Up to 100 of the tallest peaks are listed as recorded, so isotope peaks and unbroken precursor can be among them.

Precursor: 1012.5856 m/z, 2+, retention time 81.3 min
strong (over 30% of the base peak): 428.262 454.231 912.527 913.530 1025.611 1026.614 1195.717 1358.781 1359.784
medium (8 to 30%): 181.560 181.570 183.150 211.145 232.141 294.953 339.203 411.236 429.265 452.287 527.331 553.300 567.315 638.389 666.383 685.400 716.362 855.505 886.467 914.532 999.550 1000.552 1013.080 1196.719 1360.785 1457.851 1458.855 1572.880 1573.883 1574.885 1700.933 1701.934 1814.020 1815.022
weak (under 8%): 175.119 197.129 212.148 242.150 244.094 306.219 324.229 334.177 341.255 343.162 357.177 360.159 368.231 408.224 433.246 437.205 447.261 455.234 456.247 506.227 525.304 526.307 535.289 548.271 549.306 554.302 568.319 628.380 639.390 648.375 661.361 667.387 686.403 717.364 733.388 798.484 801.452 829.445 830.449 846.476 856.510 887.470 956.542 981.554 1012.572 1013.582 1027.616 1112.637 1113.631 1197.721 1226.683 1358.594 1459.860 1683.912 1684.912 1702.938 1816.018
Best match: LPLQDVYK[Acetyl]IGGIGTVPVGR (secure, 99%)
Elemental formula: C93H154N24O26 | Explained intensity: 90% | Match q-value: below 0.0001 | From protein: Elongation factor 1-alpha (TEF1, P02994) | Protein positions: 246-264 | Measured neutral mass: 2023.157 Da | Residues whose order the peaks leave open: L1-P2, P16-V17
Ions assigned: 912.53 -> y10, 1358.78 -> y13, 1025.61 -> y11, 428.26 -> y4, 1359.78 -> y13 isotope, 913.53 -> y10 isotope, 1195.72 -> y12, 1026.61 -> y11 isotope, 454.23 -> int(PLQD), 1572.88 -> y15, 1196.72 -> y12 isotope, 685.40 -> y7, 1573.88 -> y15 isotope, 339.20 -> int(PLQ), 1457.85 -> y14, 211.15 -> b2, 567.32 -> b5, 183.15 -> a2, 1458.86 -> y14 isotope, 1700.93 -> y16, 553.30 -> int(PLQDV), 1574.89 -> y15 2nd isotope, 1815.02 -> y17 isotope, 855.51 -> y9, 999.55 -> b8, 666.38 -> b6, 1701.93 -> y16 isotope, 1360.79 -> y13 2nd isotope, 1814.02 -> y17, 716.36 -> int(PLQDVY), 638.39 -> a6, 1000.55 -> b8 isotope, 429.27 -> y4 isotope, 452.29 -> b4, 914.53 -> y10 2nd isotope, 411.24 -> y4-NH3, 527.33 -> y5, 232.14 -> y2, 1027.62 -> y11 2nd isotope, 455.23 -> int(PLQD) isotope, 324.23 -> b3, 686.40 -> y7 isotope, 1197.72 -> y12 2nd isotope, 343.16 -> int(QDV), 856.51 -> y9 isotope, 667.39 -> b6 isotope, 1702.94 -> y16 2nd isotope, 1459.86 -> y14 2nd isotope, 568.32 -> b5 isotope, 798.48 -> y8, 175.12 -> y1, 1816.02 -> y17 2nd isotope, 334.18 -> int(YK[Acetyl]), 357.18 -> int(LQD), 548.27 -> int(DVYK[Acetyl]), 554.30 -> int(PLQDV) isotope, 242.15 -> int(LQ), 1683.91 -> y16-NH3, 639.39 -> a6 isotope, 1112.64 -> b9, 829.45 -> b7, 628.38 -> y6, 244.09 -> int(QD), 1113.63 -> b9 isotope, 212.15 -> b2 isotope, 717.36 -> int(PLQDVY) isotope, 197.13 -> int(VP), 1684.91 -> y16-NH3 isotope, 306.22 -> b3-H2O, 801.45 -> a7, 433.25 -> int(VYK[Acetyl]), 447.26 -> int(YK[Acetyl]I), 506.23 -> int(QDVY), 648.38 -> b6-H2O, 549.31 -> b5-H2O, 1226.68 -> b11, 456.25 -> int(LQDV), 830.45 -> b7 isotope

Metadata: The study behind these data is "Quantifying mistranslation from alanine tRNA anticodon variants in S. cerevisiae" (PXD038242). Sampled organism(s): Saccharomyces cerevisiae. The sample: material: cells; medium: medium lacking leucine and uracil. The peptides result from digestion with trypsin. How were the spectra acquired? On Orbitrap Eclipse, using HCD.